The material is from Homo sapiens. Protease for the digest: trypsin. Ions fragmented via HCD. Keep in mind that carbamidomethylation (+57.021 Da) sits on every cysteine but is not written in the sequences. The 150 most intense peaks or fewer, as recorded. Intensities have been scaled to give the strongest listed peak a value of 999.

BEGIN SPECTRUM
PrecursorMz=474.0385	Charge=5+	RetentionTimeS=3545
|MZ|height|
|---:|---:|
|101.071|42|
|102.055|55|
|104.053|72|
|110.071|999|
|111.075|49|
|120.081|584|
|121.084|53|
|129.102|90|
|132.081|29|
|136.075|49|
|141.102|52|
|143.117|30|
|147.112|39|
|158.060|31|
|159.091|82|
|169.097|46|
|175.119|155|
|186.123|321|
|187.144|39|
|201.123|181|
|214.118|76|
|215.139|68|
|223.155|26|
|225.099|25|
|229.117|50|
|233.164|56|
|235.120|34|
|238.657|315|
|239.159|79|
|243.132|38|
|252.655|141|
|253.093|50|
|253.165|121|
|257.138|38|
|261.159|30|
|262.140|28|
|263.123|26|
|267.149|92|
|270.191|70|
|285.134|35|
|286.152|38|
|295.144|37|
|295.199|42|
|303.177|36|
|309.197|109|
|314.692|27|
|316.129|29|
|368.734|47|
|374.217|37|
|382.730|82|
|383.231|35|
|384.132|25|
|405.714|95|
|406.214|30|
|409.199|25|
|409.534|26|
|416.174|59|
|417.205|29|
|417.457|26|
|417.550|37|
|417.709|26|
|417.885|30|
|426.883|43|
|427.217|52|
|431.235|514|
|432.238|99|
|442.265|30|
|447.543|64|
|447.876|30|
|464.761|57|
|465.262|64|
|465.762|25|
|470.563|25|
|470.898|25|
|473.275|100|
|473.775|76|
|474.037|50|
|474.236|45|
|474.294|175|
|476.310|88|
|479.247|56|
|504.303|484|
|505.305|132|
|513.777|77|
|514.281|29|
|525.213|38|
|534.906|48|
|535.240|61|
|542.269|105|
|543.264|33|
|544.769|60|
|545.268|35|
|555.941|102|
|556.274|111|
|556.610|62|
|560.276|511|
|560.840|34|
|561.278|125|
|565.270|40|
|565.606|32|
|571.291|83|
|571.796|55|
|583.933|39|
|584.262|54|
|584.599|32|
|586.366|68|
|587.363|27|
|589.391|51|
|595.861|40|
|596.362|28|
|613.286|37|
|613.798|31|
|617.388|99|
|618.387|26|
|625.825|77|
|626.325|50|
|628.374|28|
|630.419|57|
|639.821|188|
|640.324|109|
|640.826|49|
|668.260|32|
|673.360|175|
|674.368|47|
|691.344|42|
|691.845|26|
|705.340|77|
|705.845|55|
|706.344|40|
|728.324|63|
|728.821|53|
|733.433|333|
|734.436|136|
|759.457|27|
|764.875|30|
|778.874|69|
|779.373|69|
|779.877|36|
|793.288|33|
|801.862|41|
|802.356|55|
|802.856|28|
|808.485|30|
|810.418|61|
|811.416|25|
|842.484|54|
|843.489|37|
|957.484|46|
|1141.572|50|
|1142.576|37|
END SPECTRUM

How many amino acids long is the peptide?
19 residues long.

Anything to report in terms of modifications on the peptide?
No, none to report.

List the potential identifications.
IRPHIFFDDHMFHIEGAQR (0.99)

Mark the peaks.
101.071 is imm. Q, 102.055 is imm. E, 104.053 is imm. M, 110.071 is imm. H, 111.075 is imm. H+i, 120.081 is imm. F, 121.084 is imm. F+i, 175.119 is y_1, 215.139 is int. IE-28, 225.099 is int. DH-28, 233.164 is int. IF-28, 235.120 is int. PH, 243.132 is int. IE, 252.655 is b_4(2+), 253.093 is int. DH, 253.165 is b_2-17, 257.138 is int. FH-28, 261.159 is int. IF, 267.149 is int. FF-28, 270.191 is b_2, 285.134 is int. FH, 286.152 is y_2-17, 295.144 is int. FF, 303.177 is y_2, 309.197 is b_5(2+), 374.217 is y_3, 382.730 is b_6(2+), 383.231 is b_6(2+)+i, 384.132 is int. DHM, 405.714 is y_7(2+), 406.214 is y_7(2+)+i, 409.199 is y_10(3+), 409.534 is y_10(3+)+i, 416.174 is int. HMF, 426.883 is b_10(3+), 427.217 is b_10(3+)+i, 431.235 is y_4, 432.238 is y_4+i, 447.543 is y_11(3+), 447.876 is y_11(3+)+i, 470.563 is b_11(3+), 470.898 is b_11(3+)+i, 474.037 is precursor(5+), 474.236 is precursor(5+)+i, 476.310 is a_4, 479.247 is y_8(2+), 504.303 is b_4, 505.305 is b_4+i, 513.777 is b_8(2+), 514.281 is b_8(2+)+i, 534.906 is y_13(3+), 535.240 is y_13(3+)+i, 542.269 is y_5-18, 544.769 is y_9(2+), 545.268 is y_9(2+)+i, 560.276 is y_5, 561.278 is y_5+i, 565.270 is b_13(3+), 565.606 is b_13(3+)+i, 571.291 is b_9(2+), 571.796 is b_9(2+)+i, 583.933 is y_14(3+), 584.262 is y_14(3+)+i, 584.599 is y_14(3+)+2i, 589.391 is a_5, 617.388 is b_5, 618.387 is b_5+i, 639.821 is b_10(2+), 640.324 is b_10(2+)+i, 640.826 is b_10(2+)+2i, 673.360 is y_6, 674.368 is y_6+i, 705.340 is b_11(2+), 705.845 is b_11(2+)+i, 706.344 is b_11(2+)+2i, 728.324 is y_12(2+), 728.821 is y_12(2+)+i, 778.874 is b_12(2+), 779.373 is b_12(2+)+i, 779.877 is b_12(2+)+2i, 801.862 is y_13(2+), 802.356 is y_13(2+)+i, 802.856 is y_13(2+)+2i, 810.418 is y_7, 811.416 is y_7+i, 957.484 is y_8, 1141.572 is b_9, 1142.576 is b_9+i